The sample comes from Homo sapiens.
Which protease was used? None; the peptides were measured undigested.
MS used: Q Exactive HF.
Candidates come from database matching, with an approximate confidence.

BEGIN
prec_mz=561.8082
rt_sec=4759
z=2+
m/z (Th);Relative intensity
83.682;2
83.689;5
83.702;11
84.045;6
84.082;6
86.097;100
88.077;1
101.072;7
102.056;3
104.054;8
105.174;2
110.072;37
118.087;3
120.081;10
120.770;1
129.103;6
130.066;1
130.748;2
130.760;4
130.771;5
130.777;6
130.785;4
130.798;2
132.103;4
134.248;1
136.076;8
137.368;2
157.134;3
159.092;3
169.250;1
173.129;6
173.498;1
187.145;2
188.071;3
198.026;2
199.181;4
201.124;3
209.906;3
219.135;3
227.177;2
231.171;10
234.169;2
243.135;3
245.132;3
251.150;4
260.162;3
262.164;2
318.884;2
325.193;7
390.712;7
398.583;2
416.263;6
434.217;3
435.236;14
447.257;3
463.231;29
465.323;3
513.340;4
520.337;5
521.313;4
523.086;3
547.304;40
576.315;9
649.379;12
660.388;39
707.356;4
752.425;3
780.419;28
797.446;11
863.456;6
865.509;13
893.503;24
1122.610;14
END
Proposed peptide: [-17.0265]-QTLHLMRQL [high]
Molecular formula: C49H83N15O13S; Intensity explained: 68%; Taxon: Homo sapiens; Observed mass: 1121.602 Da
What each peak is: 132.103 = y_1; 260.162 = y_2; 416.263 = y_3; 547.304 = y_4; 660.388 = y_5; 797.446 = y_6; 463.231 = b_4; 576.315 = b_5; 707.356 = b_6; 863.456 = b_7; 243.135 = y_2-17; 780.419 = y_6-17; 390.712 = y_6-17^2; 893.503 = y_7-17; 447.257 = y_7-17^2; 84.045 = a_1; 435.236 = a_4; 1122.610 = precursor; 245.132 = int. LM; 251.150 = int. LH; 86.097 = L/I immonium; 101.072 = Q immonium; 104.054 = M immonium; 110.072 = H immonium